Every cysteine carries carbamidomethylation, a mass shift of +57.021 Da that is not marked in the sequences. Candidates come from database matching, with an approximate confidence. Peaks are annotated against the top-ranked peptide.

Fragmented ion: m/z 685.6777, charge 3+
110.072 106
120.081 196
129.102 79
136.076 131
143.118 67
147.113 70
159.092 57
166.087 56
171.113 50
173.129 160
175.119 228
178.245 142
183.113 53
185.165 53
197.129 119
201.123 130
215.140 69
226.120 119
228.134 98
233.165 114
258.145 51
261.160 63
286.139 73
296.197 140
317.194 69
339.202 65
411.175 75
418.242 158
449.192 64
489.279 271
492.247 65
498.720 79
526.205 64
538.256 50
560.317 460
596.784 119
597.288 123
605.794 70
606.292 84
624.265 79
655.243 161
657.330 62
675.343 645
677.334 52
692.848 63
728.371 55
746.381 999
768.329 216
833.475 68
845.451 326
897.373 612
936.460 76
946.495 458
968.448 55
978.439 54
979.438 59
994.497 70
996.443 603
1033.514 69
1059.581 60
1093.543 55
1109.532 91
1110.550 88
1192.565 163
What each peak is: 175.119: y1, 317.194: y3, 418.242: y4, 489.279: y5, 560.317: y6, 675.343: y7, 746.381: y8, 845.451: y9, 946.495: y10, 1059.581: y11, 411.175: b3, 526.205: b4, 655.243: b5, 768.329: b6, 897.373: b7, 449.192: b7^2+, 996.443: b8, 498.720: b8^2+, 1109.532: b9, 605.794: b10^2+, 657.330: y7-18, 728.371: y8-18, 978.439: b8-18, 1192.565: b10-18, 596.784: b10-18^2+, 968.448: a8, 143.118: int. VA-28, 171.113: int. VA, 173.129: int. TV-28, 183.113: int. TV-18, 197.129: int. IT-18, 201.123: int. TV, 215.140: int. IT, 286.139: int. VAD, 110.072: H immonium, 159.092: W immonium, 597.288: b10-18^2+ 13C, 606.292: b10^2+ 13C, 979.438: b8-18 13C
Sequences that fit:
1. SWHDEIEVITVADAATAAR [almost certain, 99%]
Formula: C89H139N25O31 | Calculated monoisotopic mass: 2054.0069 Da | Precursor error: +2.1 ppm | Share of listed intensity explained: 78% | Bonds covered: 15 of 18 | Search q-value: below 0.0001 | Neutral mass: 2054.011 Da

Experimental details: The sample is from Moorella thermoacetica ATCC 39073. Proteomics of the Moorella thermoacetica-CdS photosynthetic biohybrid system, aiming to clarify electron transport, CO2 fixation and energy production. The sample: strain: ATCC 39073. The peptides come from proteins digested with trypsin. Which instrument and fragmentation? Orbitrap Fusion Lumos and HCD.